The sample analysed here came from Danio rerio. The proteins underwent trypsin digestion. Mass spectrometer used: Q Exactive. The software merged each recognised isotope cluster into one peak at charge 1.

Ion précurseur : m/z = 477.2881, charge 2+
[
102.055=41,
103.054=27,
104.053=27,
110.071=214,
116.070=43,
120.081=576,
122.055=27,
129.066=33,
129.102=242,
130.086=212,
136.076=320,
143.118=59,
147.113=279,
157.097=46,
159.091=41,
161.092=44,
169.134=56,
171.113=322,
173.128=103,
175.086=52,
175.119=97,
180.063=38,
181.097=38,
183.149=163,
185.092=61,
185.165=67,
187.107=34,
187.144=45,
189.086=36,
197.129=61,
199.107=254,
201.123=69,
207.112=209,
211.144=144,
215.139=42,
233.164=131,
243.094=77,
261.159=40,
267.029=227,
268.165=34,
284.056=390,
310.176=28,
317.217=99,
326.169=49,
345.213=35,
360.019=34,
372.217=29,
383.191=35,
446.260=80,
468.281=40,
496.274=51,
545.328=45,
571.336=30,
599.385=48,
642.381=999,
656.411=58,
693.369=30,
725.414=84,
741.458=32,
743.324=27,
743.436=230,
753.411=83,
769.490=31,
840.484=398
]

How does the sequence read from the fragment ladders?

The neutral mass calculated from the precursor m/z 477.2881 and charge 2+ is 952.562 Da.

Reading from the C-terminal end, the y series starts at water plus a proton (19.018):
y1 147.113: +128.095 = K
y3 317.217: +170.104 = maybe A + V, or G + L/I; order not shown
y4 446.260: +129.043 = E
y5 545.328: +99.068 = V
y6 642.381: +97.053 = P
y7 743.436: +101.055 = T
y8 840.484: +97.048 = P
Subtract the last y ion from the whole peptide (MH+): 113.08 = L/I

Reading, N- to C-terminus: LPTPVE(170.104 Da)K (unresolved stretches are given as masses). L is written for L/I.

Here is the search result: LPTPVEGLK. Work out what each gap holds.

GL accounts for the 170.104 gap (calc. 170.106).
Its calculated mass is 952.559 Da, and the precursor gives 952.562.

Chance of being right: 99%
Fragment ions: 642.381 is y6, 840.484 is y8, 147.113 is y1, 129.102 is y1-H2O, 743.436 is y7, 130.086 is y1-NH3, 183.149 is a2, 211.144 is b2, 317.217 is y3, 725.414 is y7-H2O, 446.260 is y4, 496.274 is int PVEGL, 326.169 is int PVE, 545.328 is y5, 102.055 is imm. E, 468.281 is prec-H2O^2, 383.191 is int PVEG, 372.217 is y7^2